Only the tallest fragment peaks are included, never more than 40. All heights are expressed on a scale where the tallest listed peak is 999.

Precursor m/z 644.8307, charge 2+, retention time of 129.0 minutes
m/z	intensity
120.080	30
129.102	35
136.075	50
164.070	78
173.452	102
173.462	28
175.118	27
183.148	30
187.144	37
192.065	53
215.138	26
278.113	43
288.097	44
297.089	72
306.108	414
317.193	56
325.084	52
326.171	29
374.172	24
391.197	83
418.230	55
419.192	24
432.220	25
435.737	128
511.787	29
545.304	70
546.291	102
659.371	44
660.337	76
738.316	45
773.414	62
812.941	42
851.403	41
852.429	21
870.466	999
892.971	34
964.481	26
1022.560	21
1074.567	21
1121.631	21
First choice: (fo)-YNIPLDIDAAR (very likely, 85%)
Modifications: formylation on the N-terminus; Molecular formula: C57H89N15O19; Mass error: +0.7 ppm; Intensity explained: 68%; Backbone bonds with an ion: 8 of 10; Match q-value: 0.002; From protein: Tryptophanase (ABID13_005285, A0A3E2VBV3); Position in protein: 209-219; Species: Enterocloster citroniae; Precursor neutral mass: 1287.647 Da; Order not shown by the fragments: L5-D6
Interpreted peaks: 136.075 immonium Y, 164.070 a1+, 175.118 y1+, 192.065 b1+, 278.113 a2+, 288.097 b2-H2O+, 306.108 b2+, 317.193 y3+, 326.171 int. PLD, 391.197 a3+, 419.192 b3+, 432.220 y4+, 435.737 y8++, 545.304 y5+, 773.414 y7+, 870.466 y8+

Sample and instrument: Sample details: material: cell lysate; treatment: vehicle (DMSO); time: 4 h. Enzyme: trypsin. For these measurements the instrument was Orbitrap Fusion.